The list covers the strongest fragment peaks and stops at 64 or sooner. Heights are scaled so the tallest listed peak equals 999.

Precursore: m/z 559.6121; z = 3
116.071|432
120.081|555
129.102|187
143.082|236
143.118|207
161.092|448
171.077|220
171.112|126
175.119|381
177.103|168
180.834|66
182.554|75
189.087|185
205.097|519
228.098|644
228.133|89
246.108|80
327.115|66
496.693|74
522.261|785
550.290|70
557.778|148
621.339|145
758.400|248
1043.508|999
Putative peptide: STGLGFAPGMHAFLDR (99%)
Modified residues: none | Molecular formula: C75H113N21O21S | Calculated mass: 1675.8141 Da | Share of listed intensity explained: 84% | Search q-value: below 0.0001 | Protein match: Activator of Hsp90 ATPase 1 family protein (NVIE_027440, A0A060HUB9) | Position in protein: 135-150 | Species: Nitrososphaera viennensis | Measured neutral mass: 1675.814 Da | Order taken from the database: S1-T2, L4-F6, P8-M10, F13-D15
Fragment matches: 175.119: y1, 550.290: y4, 621.339: y5, 758.400: y6, 1043.508: y9, 522.261: y9^2, 557.778: y10^2, 189.087: b2, 246.108: b3, 171.077: b2-H2O, 228.098: b3-H2O, 161.092: a2, 143.118: GL-CO internal, 171.112: GL internal, 177.103: GF-CO internal, 205.097: GF internal, 228.133: GLG internal, 120.081: F immonium

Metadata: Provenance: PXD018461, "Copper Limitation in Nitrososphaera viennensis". Organism: Nitrososphaera viennensis EN76. Conditions of this sample: strain: EN76; material: cells; treatment: copper limitation (TETA chelator); time: 13 days; extract: TRIzol protein extract. Digestion protease: trypsin. Tandem mass spectra were obtained on Q Exactive Plus. These are deconvoluted peaks, so an ion of higher charge, the precursor included, can appear at its 1+ m/z.